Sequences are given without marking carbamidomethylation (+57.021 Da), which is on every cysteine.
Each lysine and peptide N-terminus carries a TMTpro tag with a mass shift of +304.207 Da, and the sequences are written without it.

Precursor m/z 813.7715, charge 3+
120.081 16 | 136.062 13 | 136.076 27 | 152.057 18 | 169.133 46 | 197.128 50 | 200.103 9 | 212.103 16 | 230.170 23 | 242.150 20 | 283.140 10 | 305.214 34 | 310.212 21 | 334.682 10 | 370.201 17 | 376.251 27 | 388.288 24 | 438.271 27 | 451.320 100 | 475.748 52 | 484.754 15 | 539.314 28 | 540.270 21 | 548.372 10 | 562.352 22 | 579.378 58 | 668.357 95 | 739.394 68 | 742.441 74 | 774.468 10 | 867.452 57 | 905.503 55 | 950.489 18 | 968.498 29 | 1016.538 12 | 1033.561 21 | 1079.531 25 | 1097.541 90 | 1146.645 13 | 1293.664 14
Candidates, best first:
* AYEAQTEPVLQYYQK (prob. 0.99)
Mods: only the fixed ones
Monoisotopic mass: 2438.2979 Da
Backbone bonds with an ion: 13 of 14
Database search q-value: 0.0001
From protein: GTP:AMP phosphotransferase AK3, mitochondrial (Ak3, Q9WTP7)
Species: Mus musculus
Neutral mass: 2438.293 Da
Fragment annotation: 451.320 -> y1, 668.357 -> b3, 1097.541 -> b7, 742.441 -> y3, 739.394 -> b4, 579.378 -> y2, 867.452 -> b5, 905.503 -> y4, 197.128 -> int PV, 169.133 -> int PV-CO, 305.214 -> cleaved tag, 968.498 -> b6, 539.314 -> b2, 136.076 -> Y immonium, 376.251 -> b1, 438.271 -> int PVLQ, 1079.531 -> b7-H2O, 562.352 -> y2-NH3, 310.212 -> int PVL, 1033.561 -> y5, 242.150 -> int LQ, 950.489 -> b6-H2O, 1293.664 -> b9, 1146.645 -> y6, 1016.538 -> y5-NH3, 200.103 -> int AQ

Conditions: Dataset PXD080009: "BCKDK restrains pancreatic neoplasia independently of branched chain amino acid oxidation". The sample originates from Mus musculus. Mouse pancreas tissue from a KRAS G12D PanIN model was analysed to study the role of BCKDK and BCKDH complex loss in pancreatic neoplasia. Phosphopeptides were enriched and quantified with TMT 16-plex labelling. Sample conditions: material: pancreas tissue; extract: phosphopeptide enrichment (Fe-NTA). The peptides result from digestion with trypsin. Fragmentation by HCD; spectra measured on Orbitrap Fusion Lumos.